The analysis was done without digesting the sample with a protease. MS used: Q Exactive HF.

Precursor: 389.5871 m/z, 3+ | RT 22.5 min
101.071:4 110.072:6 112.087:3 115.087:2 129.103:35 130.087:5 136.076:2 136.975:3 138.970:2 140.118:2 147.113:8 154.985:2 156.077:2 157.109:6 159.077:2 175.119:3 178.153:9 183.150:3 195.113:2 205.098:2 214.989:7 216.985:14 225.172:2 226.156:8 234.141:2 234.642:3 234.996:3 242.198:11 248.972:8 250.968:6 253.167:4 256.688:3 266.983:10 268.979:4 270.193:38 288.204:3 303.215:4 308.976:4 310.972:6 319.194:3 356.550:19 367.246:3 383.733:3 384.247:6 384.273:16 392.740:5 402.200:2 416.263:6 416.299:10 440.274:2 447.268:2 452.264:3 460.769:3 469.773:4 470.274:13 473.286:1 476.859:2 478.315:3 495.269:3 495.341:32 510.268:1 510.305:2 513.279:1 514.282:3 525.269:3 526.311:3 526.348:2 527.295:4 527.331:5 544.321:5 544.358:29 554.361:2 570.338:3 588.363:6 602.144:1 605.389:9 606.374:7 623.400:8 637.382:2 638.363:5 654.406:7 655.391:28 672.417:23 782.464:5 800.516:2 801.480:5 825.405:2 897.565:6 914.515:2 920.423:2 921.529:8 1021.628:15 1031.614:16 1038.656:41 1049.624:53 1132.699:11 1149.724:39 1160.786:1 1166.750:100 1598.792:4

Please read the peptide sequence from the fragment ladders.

From precursor m/z 389.5871 and charge 3+, the neutral mass comes to 1165.739 Da.

The y ions, taken from the C-terminus, build up from water plus a proton (19.018):
y1 147.113: +128.095 = K
y2 303.215: +156.102 = R
y3 416.299: +113.084 = L/I
y4 544.358: +128.059 = Q
y5 672.417: +128.059 = Q
y6 800.516: +128.099 = K
y7 897.565: +97.049 = P
Going from the last y ion to the whole peptide (MH+): 269.18 = a gap that fits L/I + R (order open)

b-ion series, N-terminus onward, starting at 1.007 (a proton):
b2 270.193: +269.186 = a gap that fits L/I + R (order open)
b3 367.246: +97.053 = P
b4 495.341: +128.095 = K
b5 623.400: +128.059 = Q

From these steps alone: [269.186]PKQQLRK. Mass does not tell L from I, so L stands for either.

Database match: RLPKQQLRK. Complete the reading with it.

Gap 269.186 -> RL (269.185)
Peptide mass: 1165.741 Da (calculated).

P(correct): 0.99
Peaks accounted for: 101.071: imm(Q) | 112.087: imm(R-NH3) | 129.103: y1-H2O | 130.087: y1-NH3 | 147.113: y1 | 175.119: b3-H2O++ | 242.198: a2 | 253.167: b2-NH3 | 270.193: b2 | 303.215: y2 | 367.246: b3 | 416.299: y3 | 478.315: b4-NH3 | 495.341: b4 | 526.311: QQLR internal | 526.348: y4-H2O | 527.331: y4-NH3 | 544.358: y4 | 605.389: b5-H2O | 606.374: b5-NH3 | 623.400: b5 | 655.391: y5-NH3 | 672.417: y5 | 800.516: y6 | 897.565: y7 | 1166.750: parent